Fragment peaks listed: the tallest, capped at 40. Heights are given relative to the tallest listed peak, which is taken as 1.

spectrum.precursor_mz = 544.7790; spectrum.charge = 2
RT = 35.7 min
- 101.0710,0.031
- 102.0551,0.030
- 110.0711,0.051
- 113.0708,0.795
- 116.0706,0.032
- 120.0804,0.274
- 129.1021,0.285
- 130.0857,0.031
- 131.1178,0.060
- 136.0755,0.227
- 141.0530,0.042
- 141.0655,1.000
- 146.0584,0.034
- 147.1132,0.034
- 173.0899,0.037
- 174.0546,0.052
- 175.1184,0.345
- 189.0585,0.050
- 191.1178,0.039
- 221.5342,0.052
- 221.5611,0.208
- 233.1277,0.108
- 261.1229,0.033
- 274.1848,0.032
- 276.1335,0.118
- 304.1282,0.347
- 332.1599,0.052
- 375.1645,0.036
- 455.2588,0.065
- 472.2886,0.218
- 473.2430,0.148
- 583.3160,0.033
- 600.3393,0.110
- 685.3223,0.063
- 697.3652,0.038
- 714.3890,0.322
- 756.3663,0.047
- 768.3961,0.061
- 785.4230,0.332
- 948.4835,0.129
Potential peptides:
1) [+43.0058]-PYANQPTVR - 0.99
Modifications: carbamylation on the N-terminus
Error: +2.2 ppm
Bonds covered: 7 of 8
Source protein: DNA-directed RNA polymerase II subunit RPB3 (POLR2C, P19387)
Location: 2-10
Observed mass: 1087.543 Da
Order taken from the database: P6-T7
Interpreted peaks: y1 +R = 175.1184 | y2 +V = 274.1848 | y4 +PT = 472.2886 | y5 +Q = 600.3393 | y6 +N = 714.3890 | y7 +A = 785.4230 | y8 +Y = 948.4835 | b1 +[+43.0058]-P = 141.0655 | b2 +Y = 304.1282 | b3 +A = 375.1645 | y4-NH3 = 455.2588 | y5-NH3 = 583.3160 | y6-NH3 = 697.3652 | y7-NH3 = 768.3961 | a1 = 113.0708 | a2 = 276.1335 | Q immonium = 101.0710 | Y immonium = 136.0755

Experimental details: Taxon: Homo sapiens. Sample conditions: material: colon tissue; method: LC-MS/MS, Q Exactive HF. For digestion, trypsin was used. Fragmentation technique: HCD.